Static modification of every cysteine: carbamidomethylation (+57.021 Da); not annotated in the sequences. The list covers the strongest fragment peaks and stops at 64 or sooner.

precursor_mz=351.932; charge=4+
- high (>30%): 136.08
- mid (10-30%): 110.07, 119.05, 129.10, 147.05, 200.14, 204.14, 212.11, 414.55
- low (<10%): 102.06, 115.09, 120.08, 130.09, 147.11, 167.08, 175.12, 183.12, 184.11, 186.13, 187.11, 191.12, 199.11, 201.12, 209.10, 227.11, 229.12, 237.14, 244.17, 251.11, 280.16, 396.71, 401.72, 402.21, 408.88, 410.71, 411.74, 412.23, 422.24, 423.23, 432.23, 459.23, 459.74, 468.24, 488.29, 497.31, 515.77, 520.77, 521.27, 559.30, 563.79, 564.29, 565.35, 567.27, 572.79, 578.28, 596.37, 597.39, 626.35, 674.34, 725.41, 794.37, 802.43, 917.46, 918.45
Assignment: YPNIDKDHAFGK (99%)
PTMs: none
Monoisotopic mass: 1403.6834 Da
Intensity explained: 66%
Backbone bonds with an ion: 9 of 11
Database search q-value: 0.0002
Protein: Signal transducer and activator of transcription 1-alpha/beta (STAT1, P42224)
Organism: Homo sapiens
Observed mass: 1403.699 Da
Termini: one end was not made by the enzyme
Order not fixed by the main ion series: K6-D7, A9-F10
Interpreted peaks: 110.07 [immonium H] | 120.08 [immonium F] | 129.10 [y(1)-H2O] | 130.09 [y(1)-NH3] | 136.08 [immonium Y] | 147.11 [y(1)] | 184.11 [int. PN-CO] | 186.13 [y(2)-H2O] | 187.11 [y(2)-NH3] | 201.12 [int. ID-CO] | 204.14 [y(2)] | 212.11 [int. PN] | 229.12 [int. ID] | 280.16 [y(5)++] | 401.72 [y(7)++] | 414.55 [y(11)+++] | 422.24 [y(4)] | 459.23 [y(8)++] | 515.77 [y(9)++] | 559.30 [y(5)] | 563.79 [y(10)-H2O++] | 564.29 [y(10)-NH3++] | 572.79 [y(10)++] | 802.43 [y(7)] | 917.46 [y(8)]

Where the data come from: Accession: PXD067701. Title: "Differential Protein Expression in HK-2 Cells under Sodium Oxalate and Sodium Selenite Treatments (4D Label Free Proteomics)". The sample was obtained from Homo sapiens. Recorded for this sample: strain: HK-2; material: cells. Protease used: trypsin. Instrument = Q Exactive; fragmentation = HCD.